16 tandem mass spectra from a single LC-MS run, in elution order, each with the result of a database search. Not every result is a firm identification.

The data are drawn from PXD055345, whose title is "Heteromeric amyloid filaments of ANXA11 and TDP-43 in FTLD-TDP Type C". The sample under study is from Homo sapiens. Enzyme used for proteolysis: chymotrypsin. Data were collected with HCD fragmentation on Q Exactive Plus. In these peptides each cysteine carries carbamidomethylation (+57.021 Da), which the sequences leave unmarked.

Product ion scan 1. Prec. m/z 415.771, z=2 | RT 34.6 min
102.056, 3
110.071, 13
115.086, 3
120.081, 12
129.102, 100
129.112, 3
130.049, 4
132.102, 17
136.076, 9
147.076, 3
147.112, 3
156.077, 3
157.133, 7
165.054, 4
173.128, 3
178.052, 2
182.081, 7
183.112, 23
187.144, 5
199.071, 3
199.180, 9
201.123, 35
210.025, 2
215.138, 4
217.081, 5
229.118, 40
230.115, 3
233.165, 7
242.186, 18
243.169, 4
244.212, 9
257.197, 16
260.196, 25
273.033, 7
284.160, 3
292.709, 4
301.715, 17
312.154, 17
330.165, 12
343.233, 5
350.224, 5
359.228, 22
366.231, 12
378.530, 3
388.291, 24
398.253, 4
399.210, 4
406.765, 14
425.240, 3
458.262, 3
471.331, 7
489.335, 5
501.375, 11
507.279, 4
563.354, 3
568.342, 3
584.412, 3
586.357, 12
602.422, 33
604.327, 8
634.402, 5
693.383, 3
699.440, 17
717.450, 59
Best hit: LDTLKKL - 95%
Cleavages seen: 6 of 6
Marked peaks:
* 132.102 = y1
* 187.144 = TL-CO internal
* 199.071 = DT-H2O internal
* 201.123 = a2
* 215.138 = TL internal
* 217.081 = DT internal
* 229.118 = b2
* 242.186 = y2-H2O
* 243.169 = y2-NH3
* 257.197 = KK internal
* 260.196 = y2
* 292.709 = y5-H2O 2+
* 301.715 = y5 2+
* 312.154 = b3-H2O
* 330.165 = b3
* 343.233 = TLK internal
* 350.224 = b6 2+
* 359.228 = y6 2+
* 388.291 = y3
* 406.765 = precursor-H2O 2+
* 425.240 = b4-H2O
* 458.262 = DTLK internal
* 471.331 = TLKK internal
* 501.375 = y4
* 584.412 = y5-H2O
* 602.422 = y5
* 699.440 = b6
* 717.450 = y6

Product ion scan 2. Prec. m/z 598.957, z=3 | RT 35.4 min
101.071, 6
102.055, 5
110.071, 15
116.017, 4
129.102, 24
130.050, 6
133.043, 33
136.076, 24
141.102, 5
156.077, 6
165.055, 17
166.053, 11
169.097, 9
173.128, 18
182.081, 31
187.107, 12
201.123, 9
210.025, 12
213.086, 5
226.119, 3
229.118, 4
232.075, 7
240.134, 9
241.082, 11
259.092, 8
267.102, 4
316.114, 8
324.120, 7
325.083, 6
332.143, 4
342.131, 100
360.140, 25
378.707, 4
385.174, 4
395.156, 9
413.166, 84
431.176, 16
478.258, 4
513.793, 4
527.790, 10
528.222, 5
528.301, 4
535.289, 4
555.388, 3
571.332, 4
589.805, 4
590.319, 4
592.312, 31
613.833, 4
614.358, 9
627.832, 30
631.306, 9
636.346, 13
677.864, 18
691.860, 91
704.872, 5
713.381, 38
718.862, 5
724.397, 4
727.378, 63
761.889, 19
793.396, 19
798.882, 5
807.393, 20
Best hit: SRQLRDQAVEAQACY - 99%
Cleavages seen: 8 of 14
Protein's organism: Homo sapiens
Marked peaks:
* 101.071 = immonium Q
* 102.055 = immonium E
* 133.043 = immonium C(cam)
* 136.076 = immonium Y
* 182.081 = y1
* 378.707 = b6 2+
* 478.258 = b8 2+
* 527.790 = b9 2+
* 592.312 = b10 2+
* 627.832 = b11 2+
* 691.860 = b12 2+
* 718.862 = b13-NH3 2+
* 727.378 = b13 2+
* 798.882 = b14-NH3 2+
* 807.393 = b14 2+

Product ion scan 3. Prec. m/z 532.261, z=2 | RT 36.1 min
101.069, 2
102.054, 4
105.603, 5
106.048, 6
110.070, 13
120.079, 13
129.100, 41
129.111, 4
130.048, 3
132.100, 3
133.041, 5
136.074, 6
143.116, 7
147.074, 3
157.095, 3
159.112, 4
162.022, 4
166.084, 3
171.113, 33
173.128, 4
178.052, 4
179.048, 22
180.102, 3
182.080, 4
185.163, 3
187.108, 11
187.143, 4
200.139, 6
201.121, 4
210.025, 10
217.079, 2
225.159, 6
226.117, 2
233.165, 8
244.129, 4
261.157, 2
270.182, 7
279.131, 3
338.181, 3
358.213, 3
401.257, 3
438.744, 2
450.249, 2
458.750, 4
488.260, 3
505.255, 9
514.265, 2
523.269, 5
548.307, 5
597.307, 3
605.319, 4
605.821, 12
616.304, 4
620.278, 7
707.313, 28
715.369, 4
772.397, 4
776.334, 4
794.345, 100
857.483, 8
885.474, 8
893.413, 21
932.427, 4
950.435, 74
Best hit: IGVSSDRGLC - 90%
Cleavages seen: 9 of 9
Marked peaks:
* 143.116 = a2
* 157.095 = GV internal
* 159.112 = VS-CO internal
* 171.113 = b2
* 179.048 = y1
* 187.108 = VS internal
* 226.117 = GVS-H2O internal
* 244.129 = GVS internal
* 270.182 = b3
* 505.255 = y4
* 620.278 = y5
* 707.313 = y6
* 715.369 = b7
* 772.397 = b8
* 776.334 = y7-H2O
* 794.345 = y7
* 857.483 = a9
* 885.474 = b9
* 893.413 = y8
* 932.427 = y9-H2O
* 950.435 = y9

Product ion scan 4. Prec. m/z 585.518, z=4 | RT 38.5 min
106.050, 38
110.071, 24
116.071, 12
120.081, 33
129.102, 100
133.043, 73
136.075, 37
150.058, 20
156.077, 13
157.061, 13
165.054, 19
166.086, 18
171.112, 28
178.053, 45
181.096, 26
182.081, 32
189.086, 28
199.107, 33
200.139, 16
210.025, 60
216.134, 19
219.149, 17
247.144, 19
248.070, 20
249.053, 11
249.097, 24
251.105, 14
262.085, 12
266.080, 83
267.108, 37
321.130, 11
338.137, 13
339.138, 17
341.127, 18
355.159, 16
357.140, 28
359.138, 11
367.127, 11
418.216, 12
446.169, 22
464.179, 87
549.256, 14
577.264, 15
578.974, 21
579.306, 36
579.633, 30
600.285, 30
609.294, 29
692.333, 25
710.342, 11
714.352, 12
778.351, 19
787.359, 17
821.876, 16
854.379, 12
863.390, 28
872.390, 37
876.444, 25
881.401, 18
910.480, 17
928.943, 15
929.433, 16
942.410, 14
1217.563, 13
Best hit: unassigned

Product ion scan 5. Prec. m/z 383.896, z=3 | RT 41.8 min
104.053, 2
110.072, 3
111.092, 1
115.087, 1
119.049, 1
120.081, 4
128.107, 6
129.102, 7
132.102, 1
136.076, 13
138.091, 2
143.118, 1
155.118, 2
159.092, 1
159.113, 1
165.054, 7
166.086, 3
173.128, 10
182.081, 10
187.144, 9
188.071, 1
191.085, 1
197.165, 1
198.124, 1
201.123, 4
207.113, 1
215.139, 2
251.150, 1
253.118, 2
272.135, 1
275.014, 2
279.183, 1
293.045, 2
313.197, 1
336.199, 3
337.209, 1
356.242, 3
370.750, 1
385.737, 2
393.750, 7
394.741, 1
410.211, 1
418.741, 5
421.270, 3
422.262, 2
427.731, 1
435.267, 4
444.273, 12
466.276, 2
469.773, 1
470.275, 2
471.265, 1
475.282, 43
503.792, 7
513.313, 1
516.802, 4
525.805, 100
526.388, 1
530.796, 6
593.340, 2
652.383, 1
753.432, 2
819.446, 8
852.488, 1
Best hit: VTISRGRVVY - 99%
Cleavages seen: 7 of 9
Protein's organism: Homo sapiens
Marked peaks:
* 136.076 = immonium Y
* 173.128 = a2
* 182.081 = y1
* 187.144 = TI-CO internal
* 201.123 = b2
* 215.139 = TI internal
* 313.197 = GRV internal
* 385.737 = b7 2+
* 418.741 = y7 2+
* 435.267 = b8 2+
* 466.276 = y8-H2O 2+
* 475.282 = y8 2+
* 516.802 = y9-H2O 2+
* 525.805 = y9 2+
* 593.340 = y5
* 753.432 = b7-NH3
* 819.446 = y7-NH3

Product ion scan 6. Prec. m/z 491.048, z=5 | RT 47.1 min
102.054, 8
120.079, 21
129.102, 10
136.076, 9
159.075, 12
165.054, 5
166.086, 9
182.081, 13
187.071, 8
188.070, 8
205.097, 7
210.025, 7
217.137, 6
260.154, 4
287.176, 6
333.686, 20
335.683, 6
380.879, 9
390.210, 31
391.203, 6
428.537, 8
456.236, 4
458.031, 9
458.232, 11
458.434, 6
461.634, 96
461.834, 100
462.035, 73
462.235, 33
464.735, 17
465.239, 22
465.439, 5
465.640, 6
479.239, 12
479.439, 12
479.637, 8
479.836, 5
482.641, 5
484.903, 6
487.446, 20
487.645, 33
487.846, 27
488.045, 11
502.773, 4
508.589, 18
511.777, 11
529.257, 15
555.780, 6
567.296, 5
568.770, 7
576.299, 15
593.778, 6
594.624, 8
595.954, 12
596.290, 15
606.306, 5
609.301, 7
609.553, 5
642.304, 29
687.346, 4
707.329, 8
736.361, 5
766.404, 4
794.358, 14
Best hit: ERLRDGRGVEPEEFDRTSRF - 90%
Cleavages seen: 9 of 19
Protein's organism: Homo sapiens
Marked peaks:
* 102.054 = a1
* 120.079 = immonium F
* 166.086 = y1
* 333.686 = y5 2+
* 335.683 = b5 2+
* 390.210 = b10 3+
* 391.203 = y6 2+
* 428.537 = y10 3+
* 464.735 = y7 2+
* 465.239 = y19 5+
* 465.439 = y19 5+ 13C
* 465.640 = y19 5+ 13C2
* 487.446 = precursor-H2O 5+
* 487.645 = precursor-NH3 5+
* 487.846 = precursor-NH3 5+ 13C
* 488.045 = precursor-NH3 5+ 13C2
* 508.589 = b13 3+
* 511.777 = b9-NH3 2+
* 529.257 = y8 2+
* 576.299 = b10-NH3 2+
* 593.778 = y9 2+
* 594.624 = y15 3+
* 595.954 = b15 3+
* 596.290 = b15 3+ 13C
* 642.304 = y10 2+

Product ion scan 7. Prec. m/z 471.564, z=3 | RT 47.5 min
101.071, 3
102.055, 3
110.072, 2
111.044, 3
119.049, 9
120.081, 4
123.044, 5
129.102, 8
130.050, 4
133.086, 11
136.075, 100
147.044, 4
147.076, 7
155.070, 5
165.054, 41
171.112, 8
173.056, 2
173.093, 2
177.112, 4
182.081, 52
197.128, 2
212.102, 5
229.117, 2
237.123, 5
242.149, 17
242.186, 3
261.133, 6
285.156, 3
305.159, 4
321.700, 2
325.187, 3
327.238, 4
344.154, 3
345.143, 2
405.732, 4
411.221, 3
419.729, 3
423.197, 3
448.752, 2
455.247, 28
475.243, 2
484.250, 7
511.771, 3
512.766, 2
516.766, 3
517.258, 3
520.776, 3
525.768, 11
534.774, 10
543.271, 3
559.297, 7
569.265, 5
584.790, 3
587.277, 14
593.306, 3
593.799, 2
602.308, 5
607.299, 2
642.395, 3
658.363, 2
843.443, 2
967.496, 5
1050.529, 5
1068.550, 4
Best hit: KKYVMSTETYY - 90%
Cleavages seen: 5 of 10
Protein's organism: Homo sapiens
Marked peaks:
* 102.055 = immonium E
* 129.102 = b2 2+
* 136.075 = immonium Y
* 182.081 = y1
* 345.143 = y2
* 411.221 = b7-NH3 2+
* 419.729 = b7 2+
* 475.243 = b8-H2O 2+
* 484.250 = b8 2+
* 525.768 = b9-H2O 2+
* 534.774 = b9 2+
* 607.299 = b10-H2O 2+
* 967.496 = b8
* 1050.529 = b9-H2O
* 1068.550 = b9

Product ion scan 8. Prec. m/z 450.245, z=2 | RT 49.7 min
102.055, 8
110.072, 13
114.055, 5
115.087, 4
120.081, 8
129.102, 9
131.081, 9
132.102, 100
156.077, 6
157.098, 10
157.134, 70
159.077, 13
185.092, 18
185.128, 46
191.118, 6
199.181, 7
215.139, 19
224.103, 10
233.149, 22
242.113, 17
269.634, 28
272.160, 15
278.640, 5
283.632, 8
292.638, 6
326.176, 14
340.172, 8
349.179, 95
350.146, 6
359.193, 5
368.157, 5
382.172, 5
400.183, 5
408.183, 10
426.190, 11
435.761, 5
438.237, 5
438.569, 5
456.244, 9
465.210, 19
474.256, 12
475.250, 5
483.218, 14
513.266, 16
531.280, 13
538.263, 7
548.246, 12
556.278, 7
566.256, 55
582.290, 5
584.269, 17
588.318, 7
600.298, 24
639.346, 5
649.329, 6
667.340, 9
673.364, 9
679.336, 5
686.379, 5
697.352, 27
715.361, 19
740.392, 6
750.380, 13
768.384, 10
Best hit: LAPSGPSGTL - 95%
Cleavages seen: 5 of 9
Protein's organism: Homo sapiens
Marked peaks:
* 131.081 = GT-CO internal
* 132.102 = y1
* 157.098 = PS-CO internal
* 157.134 = a2
* 159.077 = GT internal
* 185.092 = PS internal
* 185.128 = b2
* 215.139 = y2-H2O
* 224.103 = PSG-H2O internal
* 233.149 = y2
* 242.113 = PSG internal
* 272.160 = y3-H2O
* 359.193 = y4-H2O
* 456.244 = y5-H2O
* 474.256 = y5
* 483.218 = PSGPSG internal
* 513.266 = y6-H2O
* 531.280 = y6
* 600.298 = y7-H2O
* 639.346 = a8
* 649.329 = b8-H2O
* 667.340 = b8
* 697.352 = y8-H2O
* 715.361 = y8
* 740.392 = a9
* 750.380 = b9-H2O
* 768.384 = b9

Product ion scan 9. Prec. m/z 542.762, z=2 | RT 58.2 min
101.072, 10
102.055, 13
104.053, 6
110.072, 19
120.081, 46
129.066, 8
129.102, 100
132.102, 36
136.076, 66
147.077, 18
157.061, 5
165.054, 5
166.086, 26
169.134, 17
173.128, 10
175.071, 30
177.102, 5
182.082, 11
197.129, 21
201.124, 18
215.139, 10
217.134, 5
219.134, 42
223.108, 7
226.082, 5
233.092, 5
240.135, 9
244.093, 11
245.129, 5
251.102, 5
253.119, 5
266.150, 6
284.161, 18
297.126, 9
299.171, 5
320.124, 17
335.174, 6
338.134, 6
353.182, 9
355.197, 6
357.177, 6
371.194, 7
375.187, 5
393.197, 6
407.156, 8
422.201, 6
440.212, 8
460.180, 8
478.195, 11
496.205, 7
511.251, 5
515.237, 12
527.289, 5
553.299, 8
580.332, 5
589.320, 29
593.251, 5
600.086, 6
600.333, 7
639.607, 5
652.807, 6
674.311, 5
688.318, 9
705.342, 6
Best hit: SSYSAPVSSSL - 99%
Cleavages seen: 7 of 10
Protein's organism: Homo sapiens
Marked peaks:
* 132.102 = y1
* 136.076 = immonium Y
* 147.077 = a2
* 157.061 = b2-H2O
* 175.071 = b2
* 201.124 = y2-H2O
* 219.134 = y2
* 266.150 = PVS-H2O internal
* 284.161 = PVS internal
* 320.124 = b3-H2O
* 338.134 = b3
* 355.197 = SAPV internal
* 371.194 = PVSS internal
* 375.187 = y4-H2O
* 393.197 = y4
* 407.156 = b4-H2O
* 478.195 = b5-H2O
* 496.205 = b5
* 589.320 = y6
* 593.251 = b6
* 674.311 = b7-H2O

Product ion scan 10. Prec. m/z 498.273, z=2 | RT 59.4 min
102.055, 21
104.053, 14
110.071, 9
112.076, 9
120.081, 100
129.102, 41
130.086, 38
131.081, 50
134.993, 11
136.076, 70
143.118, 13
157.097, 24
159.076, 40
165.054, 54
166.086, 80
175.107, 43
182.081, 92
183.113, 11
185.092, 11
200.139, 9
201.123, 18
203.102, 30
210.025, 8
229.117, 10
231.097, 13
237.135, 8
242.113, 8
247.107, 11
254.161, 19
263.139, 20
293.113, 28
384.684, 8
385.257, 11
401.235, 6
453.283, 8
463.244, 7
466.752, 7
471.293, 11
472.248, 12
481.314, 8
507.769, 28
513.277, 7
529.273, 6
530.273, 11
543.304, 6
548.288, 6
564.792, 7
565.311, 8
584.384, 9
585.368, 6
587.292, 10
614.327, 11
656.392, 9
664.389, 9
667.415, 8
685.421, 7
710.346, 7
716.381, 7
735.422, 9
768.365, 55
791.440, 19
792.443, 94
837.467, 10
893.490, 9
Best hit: SAAKLLTEY - 90%
Cleavages seen: 5 of 8
Protein's organism: Homo sapiens
Marked peaks:
* 102.055 = immonium E
* 131.081 = a2
* 136.076 = immonium Y
* 159.076 = b2
* 182.081 = y1
* 293.113 = y2-H2O
* 453.283 = b5-H2O
* 471.293 = b5
* 584.384 = b6
* 667.415 = b7-H2O
* 685.421 = b7
* 837.467 = y7

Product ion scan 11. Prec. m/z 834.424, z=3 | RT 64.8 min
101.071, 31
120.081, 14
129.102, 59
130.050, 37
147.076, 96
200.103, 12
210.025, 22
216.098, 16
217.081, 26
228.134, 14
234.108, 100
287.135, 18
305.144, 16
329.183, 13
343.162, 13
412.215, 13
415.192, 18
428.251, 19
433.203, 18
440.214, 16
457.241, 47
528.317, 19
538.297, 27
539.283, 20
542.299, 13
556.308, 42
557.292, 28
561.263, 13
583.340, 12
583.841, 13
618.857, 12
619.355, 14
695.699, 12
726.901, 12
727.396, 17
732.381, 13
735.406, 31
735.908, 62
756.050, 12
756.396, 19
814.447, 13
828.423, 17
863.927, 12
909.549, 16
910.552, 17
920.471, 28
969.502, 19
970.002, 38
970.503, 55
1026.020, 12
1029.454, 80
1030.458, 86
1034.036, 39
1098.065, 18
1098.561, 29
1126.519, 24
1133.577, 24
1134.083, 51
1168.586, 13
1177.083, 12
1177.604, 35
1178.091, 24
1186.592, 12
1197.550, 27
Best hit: no peptide assigned

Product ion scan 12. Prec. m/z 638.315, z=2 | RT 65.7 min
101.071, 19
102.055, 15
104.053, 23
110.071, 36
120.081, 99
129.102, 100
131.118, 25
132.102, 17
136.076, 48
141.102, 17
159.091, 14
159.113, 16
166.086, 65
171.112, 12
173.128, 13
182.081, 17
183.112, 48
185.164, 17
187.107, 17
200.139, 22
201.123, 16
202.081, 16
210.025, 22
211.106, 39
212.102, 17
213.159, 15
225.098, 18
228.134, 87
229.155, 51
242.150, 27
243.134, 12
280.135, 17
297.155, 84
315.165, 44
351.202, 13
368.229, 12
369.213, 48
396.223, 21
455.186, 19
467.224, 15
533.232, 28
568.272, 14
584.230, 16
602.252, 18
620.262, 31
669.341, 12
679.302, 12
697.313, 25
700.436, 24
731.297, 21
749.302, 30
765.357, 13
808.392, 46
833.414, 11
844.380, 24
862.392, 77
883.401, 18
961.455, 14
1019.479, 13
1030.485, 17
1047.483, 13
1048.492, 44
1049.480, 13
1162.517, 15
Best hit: LNSVIESHTEF - 99%
Cleavages seen: 8 of 10
Protein's organism: Homo sapiens
Marked peaks:
* 102.055 = immonium E
* 110.071 = immonium H
* 120.081 = immonium F
* 159.113 = SV-CO internal
* 166.086 = y1
* 185.164 = VI-CO internal
* 187.107 = SV internal
* 200.139 = a2
* 202.081 = NS internal
* 211.106 = b2-NH3
* 213.159 = VI internal
* 225.098 = SH internal
* 228.134 = b2
* 243.134 = IE internal
* 297.155 = b3-H2O
* 315.165 = b3
* 396.223 = b4-H2O
* 455.186 = ESHT internal
* 467.224 = IESH internal
* 533.232 = y4
* 602.252 = y5-H2O
* 620.262 = y5
* 731.297 = y6-H2O
* 749.302 = y6
* 844.380 = y7-H2O
* 862.392 = y7
* 961.455 = y8
* 1030.485 = y9-H2O
* 1048.492 = y9
* 1162.517 = y10

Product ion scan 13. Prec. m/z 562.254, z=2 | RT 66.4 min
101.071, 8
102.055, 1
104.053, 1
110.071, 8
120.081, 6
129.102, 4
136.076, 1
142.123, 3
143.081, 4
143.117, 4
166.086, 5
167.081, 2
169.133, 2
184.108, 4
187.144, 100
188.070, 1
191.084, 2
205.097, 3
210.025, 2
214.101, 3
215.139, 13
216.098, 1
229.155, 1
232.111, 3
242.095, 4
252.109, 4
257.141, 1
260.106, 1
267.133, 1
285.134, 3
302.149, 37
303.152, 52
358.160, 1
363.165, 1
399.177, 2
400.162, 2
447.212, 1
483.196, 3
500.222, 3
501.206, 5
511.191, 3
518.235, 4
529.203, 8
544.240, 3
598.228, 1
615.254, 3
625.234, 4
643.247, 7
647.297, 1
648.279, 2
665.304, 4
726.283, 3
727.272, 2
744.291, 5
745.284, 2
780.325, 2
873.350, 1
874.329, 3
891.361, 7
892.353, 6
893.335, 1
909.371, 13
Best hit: TIEDFHNTF - 98%
Cleavages seen: 6 of 8
Protein's organism: Homo sapiens
Marked peaks:
* 102.055 = immonium E
* 110.071 = immonium H
* 120.081 = immonium F
* 166.086 = y1
* 187.144 = a2
* 215.139 = b2
* 216.098 = NT internal
* 252.109 = HN internal
* 257.141 = FH-CO internal
* 267.133 = y2
* 285.134 = FH internal
* 358.160 = IED internal
* 363.165 = y3-H2O
* 399.177 = FHN internal
* 400.162 = DFH internal
* 500.222 = y4-H2O
* 501.206 = y4-NH3
* 518.235 = y4
* 529.203 = EDFH internal
* 647.297 = y5-H2O
* 648.279 = y5-NH3
* 665.304 = y5
* 780.325 = y6
* 891.361 = y7-H2O
* 892.353 = y7-NH3
* 909.371 = y7

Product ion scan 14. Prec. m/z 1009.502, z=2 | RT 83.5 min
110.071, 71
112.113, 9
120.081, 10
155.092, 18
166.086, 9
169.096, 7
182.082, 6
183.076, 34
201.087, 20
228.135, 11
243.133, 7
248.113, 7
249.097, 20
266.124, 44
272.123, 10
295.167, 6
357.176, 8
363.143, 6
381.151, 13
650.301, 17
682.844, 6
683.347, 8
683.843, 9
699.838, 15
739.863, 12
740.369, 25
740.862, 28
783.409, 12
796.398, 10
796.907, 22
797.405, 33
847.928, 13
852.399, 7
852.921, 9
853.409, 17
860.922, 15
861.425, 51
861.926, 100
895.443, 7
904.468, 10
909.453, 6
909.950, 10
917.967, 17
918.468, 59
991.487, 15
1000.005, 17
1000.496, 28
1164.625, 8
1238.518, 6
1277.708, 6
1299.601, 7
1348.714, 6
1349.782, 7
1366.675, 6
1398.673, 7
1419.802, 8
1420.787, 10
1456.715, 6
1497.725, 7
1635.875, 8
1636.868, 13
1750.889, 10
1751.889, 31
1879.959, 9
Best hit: no reliable match

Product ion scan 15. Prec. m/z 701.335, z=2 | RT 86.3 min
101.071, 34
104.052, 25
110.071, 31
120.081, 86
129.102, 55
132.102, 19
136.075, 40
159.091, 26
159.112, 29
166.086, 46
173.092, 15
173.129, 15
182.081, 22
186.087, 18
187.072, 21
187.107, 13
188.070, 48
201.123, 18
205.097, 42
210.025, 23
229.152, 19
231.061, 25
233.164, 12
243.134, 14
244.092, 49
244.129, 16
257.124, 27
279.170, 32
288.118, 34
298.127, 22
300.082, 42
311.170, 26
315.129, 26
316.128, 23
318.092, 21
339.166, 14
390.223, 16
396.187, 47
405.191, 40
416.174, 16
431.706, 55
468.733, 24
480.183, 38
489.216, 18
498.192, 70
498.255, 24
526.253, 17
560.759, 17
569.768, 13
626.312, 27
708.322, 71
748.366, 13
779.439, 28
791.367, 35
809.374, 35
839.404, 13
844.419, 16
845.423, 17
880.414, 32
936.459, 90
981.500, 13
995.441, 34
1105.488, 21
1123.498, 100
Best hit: HSDGTPLTADQIF - 99%
Cleavages seen: 8 of 12
Protein's organism: Homo sapiens
Marked peaks:
* 101.071 = immonium Q
* 110.071 = immonium H
* 120.081 = immonium F
* 166.086 = y1
* 173.092 = TA internal
* 187.072 = AD internal
* 244.092 = DQ internal
* 279.170 = y2
* 288.118 = TAD internal
* 298.127 = b6 2+
* 315.129 = ADQ internal
* 396.187 = b8-H2O 2+
* 405.191 = b8 2+
* 416.174 = TADQ internal
* 431.706 = b9-H2O 2+
* 480.183 = b5-H2O
* 489.216 = b10-H2O 2+
* 498.192 = b5
* 498.255 = PLTAD internal
* 626.312 = PLTADQ internal
* 708.322 = b7
* 791.367 = b8-H2O
* 809.374 = b8
* 880.414 = b9
* 995.441 = b10
* 1105.488 = b11-H2O
* 1123.498 = b11

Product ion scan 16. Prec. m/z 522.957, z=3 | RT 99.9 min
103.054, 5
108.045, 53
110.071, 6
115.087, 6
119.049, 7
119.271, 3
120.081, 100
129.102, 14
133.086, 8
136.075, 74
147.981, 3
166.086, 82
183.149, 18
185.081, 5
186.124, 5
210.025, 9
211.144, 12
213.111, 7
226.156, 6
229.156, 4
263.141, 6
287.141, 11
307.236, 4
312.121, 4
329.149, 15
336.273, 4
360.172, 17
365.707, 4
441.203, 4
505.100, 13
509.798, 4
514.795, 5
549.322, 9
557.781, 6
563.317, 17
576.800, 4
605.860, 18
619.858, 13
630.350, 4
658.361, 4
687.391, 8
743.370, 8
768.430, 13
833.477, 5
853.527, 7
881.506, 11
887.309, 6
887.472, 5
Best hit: no confident match